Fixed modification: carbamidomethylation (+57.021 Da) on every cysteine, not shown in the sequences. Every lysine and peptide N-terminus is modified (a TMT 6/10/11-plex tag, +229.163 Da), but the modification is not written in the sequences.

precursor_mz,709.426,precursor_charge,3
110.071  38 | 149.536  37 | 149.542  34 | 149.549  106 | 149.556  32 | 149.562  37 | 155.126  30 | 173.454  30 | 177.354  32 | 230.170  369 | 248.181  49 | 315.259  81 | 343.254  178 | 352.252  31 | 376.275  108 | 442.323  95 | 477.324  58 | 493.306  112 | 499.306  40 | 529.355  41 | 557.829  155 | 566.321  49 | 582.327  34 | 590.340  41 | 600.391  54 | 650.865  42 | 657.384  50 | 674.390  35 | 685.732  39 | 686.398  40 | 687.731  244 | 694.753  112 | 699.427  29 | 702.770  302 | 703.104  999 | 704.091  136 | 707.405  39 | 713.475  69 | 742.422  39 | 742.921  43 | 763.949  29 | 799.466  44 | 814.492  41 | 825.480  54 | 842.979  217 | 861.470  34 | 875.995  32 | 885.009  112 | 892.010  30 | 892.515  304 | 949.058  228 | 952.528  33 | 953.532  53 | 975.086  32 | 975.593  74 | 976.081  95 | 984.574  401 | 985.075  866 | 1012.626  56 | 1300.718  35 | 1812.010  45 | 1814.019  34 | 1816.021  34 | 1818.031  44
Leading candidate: LVSALIGEEKETK plus a sodium ion in place of a proton (+21.982 Da), site not determined (confidence 0.90)
Precursor neutral mass: 2125.256 Da
Labelled peaks:
- whole tag, 230.170
- a1, 315.259
- b1, 343.254
- y1, 376.275
- b2, 442.323
- y2, 477.324
- b3, 529.355
- y5++, 557.829
- b4, 600.391
- y7++, 650.865
- y8++, 707.405
- b5, 713.475
- y9++, 763.949
- y10++, 799.466
- b11++, 825.480
- y11++, 842.979
- b12++, 875.995
- y12++, 892.515
- b8, 1012.626
- y7, 1300.718

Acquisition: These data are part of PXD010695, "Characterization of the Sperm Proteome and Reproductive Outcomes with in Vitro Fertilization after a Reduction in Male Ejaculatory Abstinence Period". organism=Homo sapiens. Peptides were produced with trypsin as the protease. Instrument used: Orbitrap Fusion. Fragmentation used: HCD.